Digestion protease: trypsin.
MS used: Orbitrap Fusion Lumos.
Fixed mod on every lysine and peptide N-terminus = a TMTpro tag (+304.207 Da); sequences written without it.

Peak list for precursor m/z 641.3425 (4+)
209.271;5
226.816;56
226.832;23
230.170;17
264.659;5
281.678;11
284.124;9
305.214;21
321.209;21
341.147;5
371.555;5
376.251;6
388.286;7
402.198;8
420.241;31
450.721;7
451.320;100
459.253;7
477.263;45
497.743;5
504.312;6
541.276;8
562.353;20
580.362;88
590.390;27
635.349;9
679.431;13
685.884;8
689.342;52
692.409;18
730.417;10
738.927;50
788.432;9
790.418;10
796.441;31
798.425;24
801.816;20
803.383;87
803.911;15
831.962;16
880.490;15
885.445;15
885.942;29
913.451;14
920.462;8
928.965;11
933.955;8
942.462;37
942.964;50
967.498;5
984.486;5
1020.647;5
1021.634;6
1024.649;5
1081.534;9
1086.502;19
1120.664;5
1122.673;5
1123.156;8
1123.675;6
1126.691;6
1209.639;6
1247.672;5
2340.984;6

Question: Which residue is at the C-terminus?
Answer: Residue: lysine (K).

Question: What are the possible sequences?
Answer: DGPDNPAN(+0.98)GPRPLYNVEK (99%)

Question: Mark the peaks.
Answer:
451.320 y1
580.362 y2
679.431 y3
738.927 y10++
796.441 y11++
831.962 y12++
880.490 y13++
420.241 b1
477.263 b2
689.342 b4
803.383 b5
1086.502 b8
803.911 b13++
885.445 b14++
942.462 b15++
562.353 y2-H2O
281.678 y2-H2O++
730.417 y10-NH3++
459.253 b2-H2O
933.955 b15-NH3++
284.124 int. PAN(+0.98)
341.147 int. PAN(+0.98)G
305.214 whole tag
885.942 b14++ isotope
942.964 b15++ isotope

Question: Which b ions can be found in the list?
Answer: b1, b2, b4, b5, b8, b13, b14 and b15.

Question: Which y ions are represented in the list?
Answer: y1, y2, y3, y10, y11, y12 and y13.

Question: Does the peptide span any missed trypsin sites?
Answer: No, none.